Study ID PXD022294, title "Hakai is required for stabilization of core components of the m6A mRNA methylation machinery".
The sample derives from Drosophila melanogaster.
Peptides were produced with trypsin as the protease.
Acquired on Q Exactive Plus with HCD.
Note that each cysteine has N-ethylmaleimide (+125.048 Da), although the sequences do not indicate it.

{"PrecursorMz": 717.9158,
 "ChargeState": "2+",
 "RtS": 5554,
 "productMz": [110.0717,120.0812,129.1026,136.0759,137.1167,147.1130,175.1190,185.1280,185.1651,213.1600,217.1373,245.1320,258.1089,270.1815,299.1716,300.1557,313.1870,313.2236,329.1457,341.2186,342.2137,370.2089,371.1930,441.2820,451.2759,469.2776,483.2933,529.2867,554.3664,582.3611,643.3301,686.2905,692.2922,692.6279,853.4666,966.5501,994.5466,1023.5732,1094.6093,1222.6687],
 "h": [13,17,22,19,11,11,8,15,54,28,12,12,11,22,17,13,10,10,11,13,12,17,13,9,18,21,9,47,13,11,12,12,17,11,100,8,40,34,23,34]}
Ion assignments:
ion	m/z
y(5)+	529.29
y(6)+ +N	643.33
y(8)+ +PL	853.47
y(9)+ +L	966.55
y(10)+ +G	1023.57
y(11)+ +A	1094.61
y(13)+ +GA	1222.67
b(2)+ +IV	213.16
b(3)+ +G	270.18
b(4)+ +A	341.22
b(6)+ +AG	469.28
b(7)+ +L	582.36
y(1)-H2O+	137.12
a(2)+	185.17
a(4)+	313.22
a(6)+	441.28
a(7)+	554.37
internal VGAA	299.17
internal AAGL	313.19
immonium Y	136.08
Interpretation: IVGAAGLPLNPGYGK[Label:13C(6)15N(2)]
Est. probability: 99%
Alternative assignments: none
Modified residues: a heavy SILAC label on K15 | Molecular formula: C60[13C]6H107N15[15N]2O18 | Explained intensity: 63% | Bond coverage: 8 of 14 | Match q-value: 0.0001 | Precursor neutral mass: 1433.817 Da | Order not shown by the fragments: I1-V2, P8-L9, P11-K15